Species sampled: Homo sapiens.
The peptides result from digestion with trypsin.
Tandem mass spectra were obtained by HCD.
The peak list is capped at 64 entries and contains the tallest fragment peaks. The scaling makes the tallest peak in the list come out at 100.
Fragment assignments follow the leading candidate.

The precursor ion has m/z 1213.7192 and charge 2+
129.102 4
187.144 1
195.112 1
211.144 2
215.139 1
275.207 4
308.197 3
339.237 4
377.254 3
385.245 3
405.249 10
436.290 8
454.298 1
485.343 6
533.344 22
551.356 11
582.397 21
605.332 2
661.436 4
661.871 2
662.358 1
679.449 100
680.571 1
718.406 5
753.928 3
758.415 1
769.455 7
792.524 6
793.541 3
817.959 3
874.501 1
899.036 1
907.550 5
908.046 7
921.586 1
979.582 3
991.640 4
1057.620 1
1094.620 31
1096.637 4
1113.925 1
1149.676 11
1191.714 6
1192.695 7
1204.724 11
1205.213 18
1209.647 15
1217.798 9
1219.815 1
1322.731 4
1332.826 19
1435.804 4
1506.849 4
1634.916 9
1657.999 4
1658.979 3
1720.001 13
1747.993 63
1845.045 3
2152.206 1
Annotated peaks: y2 at 275.207; y4 at 485.343; y5 at 582.397; y6 at 679.449; y9 at 991.640; y11 at 1217.798; y12 at 1332.826; y15 at 1657.999; y16(2+) at 907.550; b2 at 215.139; b4 at 385.245; b7 at 769.455; b10 at 1094.620; b11 at 1209.647; b11(2+) at 605.332; b12 at 1322.731; b12(2+) at 661.871; b13 at 1435.804; b13(2+) at 718.406; b14 at 1506.849; b14(2+) at 753.928; b15 at 1634.916; b15(2+) at 817.959; b16 at 1747.993; b16(2+) at 874.501; b17 at 1845.045; y1-H2O at 129.102; y16-NH3(2+) at 899.036; a2 at 187.144; a16 at 1720.001; precursor-H2O(2+) at 1204.724; precursor-NH3(2+) at 1205.213; int(PP) at 195.112; int(PL) at 211.144; int(LPP) at 308.197; int(PIK) at 339.237; int(LPPP) at 405.249; int(PPIK) at 436.290; int(PPPIK) at 533.344; y16(2+) 13C at 908.046
Call: TLVAVERPLDDIIAQLPPPIKK
Confidence: very strong, 99%
Mods: none
Explained intensity: 86%
Protein: U3 small nucleolar RNA-associated protein 4 homolog (UTP4, Q969X6)
Position in protein: 660-681
Taxon: Homo sapiens
Observed mass: 2425.424 Da